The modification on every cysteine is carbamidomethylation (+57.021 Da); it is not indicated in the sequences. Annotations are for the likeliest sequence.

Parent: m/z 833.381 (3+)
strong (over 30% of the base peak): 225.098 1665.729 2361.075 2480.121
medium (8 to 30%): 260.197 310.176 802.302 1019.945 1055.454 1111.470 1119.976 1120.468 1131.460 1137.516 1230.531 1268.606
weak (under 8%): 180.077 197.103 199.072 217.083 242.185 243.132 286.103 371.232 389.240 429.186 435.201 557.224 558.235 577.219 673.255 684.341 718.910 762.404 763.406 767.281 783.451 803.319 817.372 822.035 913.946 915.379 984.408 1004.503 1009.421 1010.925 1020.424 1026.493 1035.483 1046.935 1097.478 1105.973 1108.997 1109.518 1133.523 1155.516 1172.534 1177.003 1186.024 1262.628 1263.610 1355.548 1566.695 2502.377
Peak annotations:
260.197: y2 +LK
389.240: y3 +E
762.404: y7
1004.503: y9 +NQ
1155.516: y10 +E(+21.98)
1268.606: y11 +L
684.341: y12^2 +V
1035.483: y18^2
1108.997: y19^2 +F
1137.516: y20^2 +G
2361.075: y21 +S
225.098: b2 +HS
429.186: b4 +GF
558.235: b5 +E
673.255: b6 +D
802.302: b7 +E
915.379: b8 +L
1131.460: b10 +SE
1230.531: b11 +V
1019.945: b18^2
1055.454: b19^2 +A
1119.976: b20^2 +E
242.185: y2-H2O
371.232: y3-H2O
1026.493: y18-H2O^2
1172.534: y21-NH3^2
984.408: b9-H2O
557.224: b10-H2O^2
1010.925: b18-H2O^2
1046.935: b19-NH3^2
1111.470: b20-NH3^2
197.103: a2
199.072: SE-H2O internal
217.083: SE internal
243.132: EL internal
First choice: HSGFEDELSEVLENQSSQAELK with a sodium ion in place of a proton (+21.982 Da) (unlocalised) (prob. 0.90)
Protein: Chromogranin-A (CHGA, P10645); Neutral mass: 2497.121 Da

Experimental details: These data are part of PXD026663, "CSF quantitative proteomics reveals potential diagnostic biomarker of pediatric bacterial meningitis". The specimen is from Homo sapiens. Experimental condition: material: cerebrospinal fluid. The proteins had been digested by trypsin. Measured on Q Exactive. The software merged each recognised isotope cluster into one peak at charge 1.